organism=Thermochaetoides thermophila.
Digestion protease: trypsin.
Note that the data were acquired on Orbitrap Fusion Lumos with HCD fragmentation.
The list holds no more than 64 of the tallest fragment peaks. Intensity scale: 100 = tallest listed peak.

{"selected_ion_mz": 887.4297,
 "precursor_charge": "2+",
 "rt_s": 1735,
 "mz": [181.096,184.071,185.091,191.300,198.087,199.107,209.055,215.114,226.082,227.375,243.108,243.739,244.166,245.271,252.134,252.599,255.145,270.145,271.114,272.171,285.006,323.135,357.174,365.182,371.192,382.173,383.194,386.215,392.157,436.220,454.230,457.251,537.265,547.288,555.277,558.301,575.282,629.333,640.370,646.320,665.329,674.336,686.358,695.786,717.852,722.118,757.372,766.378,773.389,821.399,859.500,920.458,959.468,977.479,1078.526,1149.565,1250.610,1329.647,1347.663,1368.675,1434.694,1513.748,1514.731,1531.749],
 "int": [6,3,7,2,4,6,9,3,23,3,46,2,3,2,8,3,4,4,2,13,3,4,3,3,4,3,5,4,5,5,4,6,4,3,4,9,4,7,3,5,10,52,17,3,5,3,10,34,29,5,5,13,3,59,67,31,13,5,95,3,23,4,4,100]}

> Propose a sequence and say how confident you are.
NQPSPTATGFSGATANPR - 0.99

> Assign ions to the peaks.
181.10: internal PT-18, 185.09: internal PS, 199.11: internal PT, 215.11: a2, 226.08: b2-17, 243.11: b2, 252.13: internal PTA-18, 255.15: y2-17, 270.15: internal PTA, 272.17: y2, 323.14: b3-17, 357.17: internal SPTA, 371.19: internal PTAT, 383.19: internal PSPT, 386.22: y3, 454.23: internal PSPTA, 457.25: y4, 555.28: internal PSPTAT, 558.30: y5, 575.28: y12^2, 629.33: y6, 665.33: y14-18^2, 674.34: y14^2, 686.36: y7, 717.85: y15^2, 757.37: y16-18^2, 766.38: y16^2, 773.39: y8, 821.40: y17-18^2, 920.46: y9, 959.47: y10-18, 977.48: y10, 1078.53: y11, 1149.57: y12, 1250.61: y13, 1329.65: y14-18, 1347.66: y14, 1434.69: y15, 1513.75: y16-18, 1514.73: y16-17, 1531.75: y16

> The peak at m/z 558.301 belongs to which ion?
m/z 558.301 is identified as y5, representing the last 5 residues (TANPR), charge 1+.